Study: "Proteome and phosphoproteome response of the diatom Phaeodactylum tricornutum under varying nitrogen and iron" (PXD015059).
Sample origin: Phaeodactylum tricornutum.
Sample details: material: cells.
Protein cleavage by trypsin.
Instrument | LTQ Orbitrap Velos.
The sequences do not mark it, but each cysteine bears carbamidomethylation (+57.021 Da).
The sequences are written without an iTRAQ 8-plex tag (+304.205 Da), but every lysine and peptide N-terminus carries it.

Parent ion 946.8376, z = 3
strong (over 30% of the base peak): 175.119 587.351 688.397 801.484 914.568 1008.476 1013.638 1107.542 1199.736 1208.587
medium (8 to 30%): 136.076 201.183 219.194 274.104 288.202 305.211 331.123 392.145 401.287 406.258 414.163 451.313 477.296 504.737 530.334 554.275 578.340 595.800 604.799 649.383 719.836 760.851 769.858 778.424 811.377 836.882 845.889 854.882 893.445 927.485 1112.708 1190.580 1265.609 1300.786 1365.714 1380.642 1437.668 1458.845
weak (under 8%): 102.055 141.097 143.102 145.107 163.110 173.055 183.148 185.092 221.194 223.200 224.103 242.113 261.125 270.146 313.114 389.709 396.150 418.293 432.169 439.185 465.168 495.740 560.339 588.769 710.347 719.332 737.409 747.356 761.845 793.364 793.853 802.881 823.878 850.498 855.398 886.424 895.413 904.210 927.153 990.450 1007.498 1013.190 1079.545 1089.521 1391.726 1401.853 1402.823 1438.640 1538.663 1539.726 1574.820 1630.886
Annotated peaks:
- E immonium, 102.055
- int(GD), 173.055
- y1, 175.119
- int(TGD), 274.104
- y2, 288.202
- tag ion, 305.211
- int(TGDG), 331.123
- y3, 401.287
- b1, 406.258
- b2, 477.296
- y4, 530.334
- b3-H2O, 560.339
- b3, 578.340
- y5, 587.351
- b4, 649.383
- y6, 688.397
- b5, 778.424
- y7, 801.484
- b6, 893.445
- y8, 914.568
- b7-H2O, 990.450
- b7, 1008.476
- y9, 1013.638
- a8, 1079.545
- b8-H2O, 1089.521
- b8, 1107.542
- y10, 1112.708
- b9-H2O, 1190.580
- y11, 1199.736
- b9, 1208.587
- b10, 1265.609
- y12, 1300.786
- b11, 1380.642
- y13, 1401.853
- b12, 1437.668
- y14, 1458.845
- y16, 1630.886
Match: TATAQ[Deamidated]DDVTGDGTTSVVLLTGELLR
Certainty: almost certain
Mods: deamidation on Q5
Elemental formula: C113[13C]7H204N31[15N]O46
Monoisotopic mass: 2837.4813 Da
Error: +3.4 ppm
Explained intensity: 67%
Bonds covered: 24 of 24
Organism: Phaeodactylum tricornutum
Order not fixed by the main ion series: none